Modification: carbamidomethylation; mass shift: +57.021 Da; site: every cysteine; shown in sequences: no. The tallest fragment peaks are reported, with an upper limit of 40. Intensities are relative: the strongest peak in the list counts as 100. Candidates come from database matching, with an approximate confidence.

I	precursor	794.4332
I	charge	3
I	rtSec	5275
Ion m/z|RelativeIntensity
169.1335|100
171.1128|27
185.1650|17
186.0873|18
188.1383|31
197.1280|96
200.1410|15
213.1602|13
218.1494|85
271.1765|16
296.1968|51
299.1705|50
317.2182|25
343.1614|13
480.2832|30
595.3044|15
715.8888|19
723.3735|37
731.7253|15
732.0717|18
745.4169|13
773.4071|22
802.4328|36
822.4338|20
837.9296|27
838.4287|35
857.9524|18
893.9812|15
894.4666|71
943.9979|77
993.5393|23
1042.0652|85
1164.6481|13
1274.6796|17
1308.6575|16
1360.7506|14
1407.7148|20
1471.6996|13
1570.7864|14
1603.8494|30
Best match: LGQPVVVENRPGASGNIAAAYVAK
Estimated confidence: fairly high
Molecular formula: C105H173N31O32
Precursor error: -3.6 ppm
Bond coverage: 8 of 23
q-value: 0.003
Species: Cupriavidus metallidurans
Observed mass: 2380.278 Da
Residues the ladder does not order: L1-G2, V7-A20, A23-K24
Fragment ions: 218.1494 -> y2, 1042.0652 -> y21^2+, 943.9979 -> y19^2+, 894.4666 -> y18^2+, 296.1968 -> internal-PVV, 299.1705 -> b3, 480.2832 -> y4, 171.1128 -> b2, 317.2182 -> y3, 993.5393 -> y20^2+, 271.1765 -> a3, 200.1410 -> y2-H2O, 343.1614 -> internal-VEN

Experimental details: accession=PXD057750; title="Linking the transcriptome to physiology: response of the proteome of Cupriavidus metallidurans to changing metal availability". The sample is from Cupriavidus metallidurans CH34. Sample details: medium: Tris-buffered mineral salt medium with sodium gluconate. enzyme=trypsin. Peptides were fragmented with HCD and the spectra were recorded on Orbitrap Exploris 480.